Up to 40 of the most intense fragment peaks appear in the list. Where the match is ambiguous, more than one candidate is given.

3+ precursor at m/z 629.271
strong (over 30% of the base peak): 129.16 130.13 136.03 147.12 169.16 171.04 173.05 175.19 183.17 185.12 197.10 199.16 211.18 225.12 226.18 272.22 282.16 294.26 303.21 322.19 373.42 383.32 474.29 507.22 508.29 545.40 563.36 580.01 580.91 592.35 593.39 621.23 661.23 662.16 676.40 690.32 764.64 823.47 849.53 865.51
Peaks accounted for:
y1 +R 175.19
y2 +F 322.19
y4 +AD 508.29
y5 +I 621.23
y7 +SD 823.47
b2 +SH 225.12
b4 +S(+79.97)D 507.22
b6 +PG 661.23
b6-H3PO4²⁺ 282.16
a2 197.10
b14-H3PO4²⁺ or b7-H3PO4 676.40
Possible peptides:
1. SHS(+79.97)DPGITTSSDIADFR [70%]
2. S(+79.97)HSDPGITTSSDIADFR [20%]
Same sequence; the site is what is uncertain.
Source protein: Protein ENTREP3 (Entrep3, Q5HZJ5)
Taxon: Mus musculus
Neutral mass: 1884.791 Da

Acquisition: Derived from Mus musculus. Acquisition instrument: Orbitrap Fusion Lumos. Low-resolution MS/MS; allow 0.5 m/z on fragment masses.